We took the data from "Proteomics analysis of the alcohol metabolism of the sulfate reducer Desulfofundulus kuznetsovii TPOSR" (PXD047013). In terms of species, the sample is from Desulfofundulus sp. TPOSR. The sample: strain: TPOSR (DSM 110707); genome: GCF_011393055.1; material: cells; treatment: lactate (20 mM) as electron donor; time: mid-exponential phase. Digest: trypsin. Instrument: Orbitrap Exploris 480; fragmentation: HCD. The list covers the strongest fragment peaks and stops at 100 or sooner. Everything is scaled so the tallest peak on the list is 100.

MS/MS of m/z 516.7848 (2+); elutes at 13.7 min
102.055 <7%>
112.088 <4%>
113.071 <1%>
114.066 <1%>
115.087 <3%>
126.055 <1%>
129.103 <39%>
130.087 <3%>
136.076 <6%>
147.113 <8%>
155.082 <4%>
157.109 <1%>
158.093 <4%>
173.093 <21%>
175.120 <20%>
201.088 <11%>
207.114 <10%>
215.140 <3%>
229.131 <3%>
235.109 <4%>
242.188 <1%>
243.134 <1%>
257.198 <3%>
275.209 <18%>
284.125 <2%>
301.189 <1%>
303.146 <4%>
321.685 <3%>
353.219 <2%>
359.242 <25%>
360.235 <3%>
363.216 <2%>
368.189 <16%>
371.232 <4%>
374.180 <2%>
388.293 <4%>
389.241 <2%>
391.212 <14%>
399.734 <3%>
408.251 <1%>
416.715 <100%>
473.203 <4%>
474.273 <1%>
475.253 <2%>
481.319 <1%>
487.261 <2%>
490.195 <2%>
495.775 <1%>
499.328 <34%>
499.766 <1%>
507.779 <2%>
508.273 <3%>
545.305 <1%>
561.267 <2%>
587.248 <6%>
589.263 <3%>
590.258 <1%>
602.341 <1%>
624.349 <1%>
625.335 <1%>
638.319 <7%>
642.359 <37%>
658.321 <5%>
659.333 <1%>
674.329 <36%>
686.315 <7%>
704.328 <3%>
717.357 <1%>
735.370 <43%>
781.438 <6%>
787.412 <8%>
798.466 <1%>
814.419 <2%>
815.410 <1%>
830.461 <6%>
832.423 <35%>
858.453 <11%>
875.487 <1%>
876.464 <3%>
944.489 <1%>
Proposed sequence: AYRPADLAR (prob. 99%)
Modifications: none | Formula: C45H73N15O13 | Error: +3.7 ppm | Explained intensity: 33% | Backbone bonds with an ion: 7 of 8 | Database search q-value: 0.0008 | Protein match: Glutamate synthase domain-containing protein 2 (SAMN02745219_02632, A0A1M6JKA8) | Measured neutral mass: 1031.555 Da | Termini: one end was not made by the enzyme
Fragment ions: Imm-R-NH3 (112.088); Imm-Y (136.076); y1-H2O (157.109); y1-NH3 (158.093); y1 (175.120); a2 (207.114); y2-NH3 (229.131); b2 (235.109); internal PAD (284.125); y6 2+ (321.685); y3 (359.242); a3 (363.216); b3-NH3 (374.180); b3 (391.212); y7 2+ (399.734); y4 (474.273); prec-H2O 2+ (507.779); prec-NH3 2+ (508.273); y5 (545.305); y6-H2O (624.349); y6-NH3 (625.335); y6 (642.359); b6 (674.329); y7-NH3 (781.438); b7 (787.412); y7 (798.466); a8 (830.461); b8 (858.453); y8-NH3 (944.489)